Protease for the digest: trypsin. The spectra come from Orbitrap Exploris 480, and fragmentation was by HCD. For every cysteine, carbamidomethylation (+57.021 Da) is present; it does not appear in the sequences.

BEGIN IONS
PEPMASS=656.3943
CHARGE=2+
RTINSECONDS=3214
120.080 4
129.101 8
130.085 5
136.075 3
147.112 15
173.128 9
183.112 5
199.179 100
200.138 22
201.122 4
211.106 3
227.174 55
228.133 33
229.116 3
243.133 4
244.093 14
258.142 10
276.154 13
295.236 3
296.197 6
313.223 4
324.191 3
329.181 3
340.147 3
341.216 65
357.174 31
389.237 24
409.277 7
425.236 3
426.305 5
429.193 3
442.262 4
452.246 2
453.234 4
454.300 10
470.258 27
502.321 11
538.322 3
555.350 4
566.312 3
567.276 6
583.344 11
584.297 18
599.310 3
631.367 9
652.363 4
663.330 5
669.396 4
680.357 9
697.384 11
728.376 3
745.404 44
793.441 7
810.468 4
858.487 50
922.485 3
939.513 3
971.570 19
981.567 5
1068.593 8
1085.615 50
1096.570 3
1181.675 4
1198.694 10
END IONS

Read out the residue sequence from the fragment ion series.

Precursor at m/z 656.3943 and 2+, hence neutral mass 1310.774 Da.

Beginning at water plus a proton (19.018), read the y ions from the C-terminus:
y1 147.112: +128.094 = K
y2 276.154: +129.042 = E
y3 389.237: +113.083 = L/I
y4 502.321: +113.084 = L/I
y5 631.367: +129.046 = E
y6 745.404: +114.037 = N
y7 858.487: +113.083 = L/I
y8 971.570: +113.083 = L/I
y9 1085.615: +114.045 = N
y10 1198.694: +113.079 = L/I
End of the y ladder to MH+: 113.09 = L/I

Start at 1.007 (a proton) and follow the b series from the N-terminus:
b2 227.174: +226.167 = a mass that would fit L/I + L/I
b3 341.216: +114.042 = N
b4 454.300: +113.084 = L/I
b(n) 810.468: +356.168 = a gap that this step does not resolve

The matched sequence, ILNLLNEIIEK, has a theoretical mass of 1310.781 Da. The ladders do not distinguish L from I.

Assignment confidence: high
Fragment ions: y1-H2O = 129.101; y1-NH3 = 130.085; y1 = 147.112; a2 = 199.179; internal LN-CO = 200.138; b2 = 227.174; internal LN = 228.133; internal EI = 243.133; internal NE = 244.093; y2-H2O = 258.142; y2 = 276.154; a3 = 313.223; b3-NH3 = 324.191; b3 = 341.216; internal LNE = 357.174; y3 = 389.237; a4 = 426.305; b4 = 454.300; internal LLNE = 470.258; y4 = 502.321; y5 = 631.367; y6-NH3 = 728.376; y6 = 745.404; b7-NH3 = 793.441; b7 = 810.468; y7 = 858.487; y8 = 971.570; y9-NH3 = 1068.593; y9 = 1085.615; y10-NH3 = 1181.675; y10 = 1198.694